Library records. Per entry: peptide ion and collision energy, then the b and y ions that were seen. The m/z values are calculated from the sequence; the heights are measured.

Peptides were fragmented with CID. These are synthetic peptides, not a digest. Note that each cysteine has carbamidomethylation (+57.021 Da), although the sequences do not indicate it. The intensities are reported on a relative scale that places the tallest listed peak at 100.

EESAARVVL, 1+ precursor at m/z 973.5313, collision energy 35
715.446 | 100.0 y7
844.489 | 75.0 y8
842.437 | 43.0 b8
644.300 | 25.0 b6
743.368 | 11.0 b7
488.199 | 5.0 b5
628.414 | 4.0 y6
486.340 | 3.0 y4
417.162 | 1.0 b4

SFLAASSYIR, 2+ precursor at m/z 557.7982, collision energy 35
696.367 | 100.0 y6
767.405 | 97.0 y7
625.330 | 90.0 y5
880.489 | 64.0 y8
348.192 | 53.0 b3
490.266 | 50.0 b5
419.229 | 46.0 b4
235.108 | 39.0 b2
538.298 | 37.0 y4
440.748 | 35.0 y8^2+
451.266 | 24.0 y3
288.203 | 16.0 y2
577.298 | 15.0 b6
940.477 | 13.0 b9
664.330 | 9.0 b7
175.119 | 7.0 y1
827.393 | 7.0 b8
514.282 | 3.0 y9^2+

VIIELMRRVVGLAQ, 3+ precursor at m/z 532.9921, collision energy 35
725.950 | 100.0 b13^2+
692.908 | 43.0 y12^2+
690.431 | 17.0 b12^2+
605.379 | 5.0 b10^2+
218.114 | 3.0 y2
515.303 | 3.0 y9^2+
213.160 | 2.0 b2
506.310 | 2.0 b8^2+
636.366 | 2.0 y11^2+
749.450 | 2.0 y13^2+
455.286 | 1.0 b4
633.889 | 1.0 b11^2+

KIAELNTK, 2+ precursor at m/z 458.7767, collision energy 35
675.367 | 100.0 y6
788.451 | 69.0 y7
475.287 | 12.0 y4
604.330 | 9.0 y5
242.186 | 7.0 b2
362.203 | 6.0 y3
770.441 | 6.0 b7
442.266 | 5.0 b4
248.160 | 3.0 y2
147.113 | 2.0 y1
313.223 | 2.0 b3
385.724 | 2.0 b7^2+
394.729 | 2.0 y7^2+
555.350 | 2.0 b5
669.393 | 2.0 b6

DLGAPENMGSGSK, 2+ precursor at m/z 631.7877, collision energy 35
906.399 | 100.0 y9
357.177 | 32.0 b4
286.140 | 22.0 b3
454.230 | 21.0 b5
517.732 | 12.0 y11^2+
1034.457 | 10.0 y11
229.118 | 9.0 b2
489.221 | 4.0 y10^2+
435.220 | 2.0 y5
566.260 | 2.0 y6
574.274 | 2.0 y12^2+
583.272 | 2.0 b6
680.303 | 2.0 y7
977.436 | 2.0 y10
1116.463 | 2.0 b12
828.356 | 1.0 b8

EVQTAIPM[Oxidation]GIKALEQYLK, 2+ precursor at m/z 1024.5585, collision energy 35
992.578 | 100.0 y8
1406.771 | 55.0 y12
703.889 | 7.0 y12^2+
529.262 | 6.0 b5
642.346 | 6.0 b6
1519.855 | 6.0 y13
846.474 | 4.0 y15^2+
864.483 | 4.0 y7
760.431 | 3.0 y13^2+
910.503 | 3.0 y16^2+
960.037 | 3.0 y17^2+
423.260 | 2.0 y3
551.319 | 2.0 y4
680.361 | 2.0 y5
793.445 | 2.0 y6
886.434 | 2.0 b8
1162.683 | 2.0 y10
1497.798 | 2.0 b14
357.177 | 1.0 b3
894.964 | 1.0 b16^2+
951.506 | 1.0 b17^2+
1590.892 | 1.0 y14

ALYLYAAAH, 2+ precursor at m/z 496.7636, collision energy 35
808.399 | 100.0 y7
532.251 | 96.0 y5
461.276 | 87.0 b4
404.703 | 71.0 y7^2+
645.336 | 49.0 y6
348.192 | 36.0 b3
369.188 | 32.0 y4
624.339 | 29.0 b5
695.376 | 22.0 b6
185.128 | 21.0 b2
298.151 | 14.0 y3
766.413 | 8.0 b7
227.114 | 6.0 y2
156.077 | 3.0 y1
837.451 | 3.0 b8
323.171 | 1.0 y6^2+

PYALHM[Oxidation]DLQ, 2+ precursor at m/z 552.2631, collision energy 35
957.450 | 100.0 b8
844.366 | 50.5 b7
479.229 | 42.3 b8^2+
843.403 | 41.2 y7
659.282 | 25.8 y5
422.687 | 21.7 b7^2+
503.737 | 20.6 y8^2+
772.366 | 16.5 y6
332.160 | 14.4 b3
522.223 | 14.4 y4
261.123 | 13.4 b2
582.303 | 12.4 b5
729.339 | 9.3 b6
260.160 | 7.2 y2
1006.466 | 7.2 y8
386.687 | 6.2 y6^2+
375.187 | 5.2 y3
445.245 | 5.2 b4
330.145 | 2.1 y5^2+